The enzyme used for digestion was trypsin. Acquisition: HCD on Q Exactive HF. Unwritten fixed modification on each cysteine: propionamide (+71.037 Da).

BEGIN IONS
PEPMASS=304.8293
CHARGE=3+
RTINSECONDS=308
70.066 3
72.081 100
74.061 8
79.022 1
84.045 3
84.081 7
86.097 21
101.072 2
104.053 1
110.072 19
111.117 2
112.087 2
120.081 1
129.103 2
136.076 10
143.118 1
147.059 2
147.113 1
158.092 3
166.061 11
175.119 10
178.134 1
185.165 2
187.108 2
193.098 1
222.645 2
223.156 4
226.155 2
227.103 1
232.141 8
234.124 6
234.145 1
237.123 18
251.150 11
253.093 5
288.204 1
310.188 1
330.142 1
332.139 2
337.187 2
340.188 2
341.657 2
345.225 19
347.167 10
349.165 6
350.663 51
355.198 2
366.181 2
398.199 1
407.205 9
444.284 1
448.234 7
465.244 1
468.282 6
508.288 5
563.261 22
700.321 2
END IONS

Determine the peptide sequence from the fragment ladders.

A precursor at m/z 304.8293 with charge 3+ means a neutral mass of 911.466 Da.

The y-ion series, read from the C-terminus, with a start of 19.018 (water plus a proton):
y1 175.119: +156.101 = R
y2 349.165: +174.046 = C(+71.04)
y3 448.234: +99.069 = V
y4 563.261: +115.027 = D
y5 700.321: +137.060 = H
Taking the last y ion from MH+ leaves 212.15 = a gap, perhaps L/I + V

Sequence with mass gaps: <212.15>HDVCR.

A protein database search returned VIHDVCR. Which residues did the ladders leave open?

212.15: VI, 212.152 by calculation
The peptide's calculated mass is 911.465 Da.

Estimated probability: 99%
Annotation: {"immonium V": 72.081, "immonium L/I": 86.097, "immonium H": 110.072, "immonium R-NH3": 112.087, "y1-NH3": 158.092, "y1": 175.119, "a2": 185.165, "internal IH-CO": 223.156, "internal IH": 251.150, "internal HD": 253.093, "y2-NH3": 332.139, "y5-H2O++": 341.657, "y2": 349.165, "y5++": 350.663, "y6-H2O++": 398.199, "y6++": 407.205, "y3": 448.234, "b4": 465.244, "y4": 563.261, "y5": 700.321}